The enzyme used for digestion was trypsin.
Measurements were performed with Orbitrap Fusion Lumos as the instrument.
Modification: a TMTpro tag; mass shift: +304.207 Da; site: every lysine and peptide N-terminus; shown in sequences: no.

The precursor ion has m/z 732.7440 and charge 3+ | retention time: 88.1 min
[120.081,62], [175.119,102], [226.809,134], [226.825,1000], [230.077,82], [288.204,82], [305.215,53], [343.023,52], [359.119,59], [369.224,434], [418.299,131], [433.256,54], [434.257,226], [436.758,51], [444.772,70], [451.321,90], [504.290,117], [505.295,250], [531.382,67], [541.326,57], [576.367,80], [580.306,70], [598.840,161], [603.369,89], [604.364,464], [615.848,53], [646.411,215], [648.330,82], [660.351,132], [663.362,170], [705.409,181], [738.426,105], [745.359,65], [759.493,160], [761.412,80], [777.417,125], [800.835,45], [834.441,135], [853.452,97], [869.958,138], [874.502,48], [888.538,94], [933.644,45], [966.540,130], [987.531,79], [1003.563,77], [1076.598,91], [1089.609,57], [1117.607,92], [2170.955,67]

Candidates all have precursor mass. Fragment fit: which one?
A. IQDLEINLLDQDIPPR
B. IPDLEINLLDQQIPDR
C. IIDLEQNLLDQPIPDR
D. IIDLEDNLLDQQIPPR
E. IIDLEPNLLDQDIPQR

IIDLEDNLLDQQIPPR, labeled D.

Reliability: 99%
Fragment annotation:
mz,ion
175.119,y1
305.215,intact tag
359.119,int. EDN
369.224,y3
418.299,b1
531.382,b2
646.411,b3
738.426,y6
759.493,b4
853.452,y7
888.538,b5
966.540,y8
1003.563,b6
1089.609,a7
1117.607,b7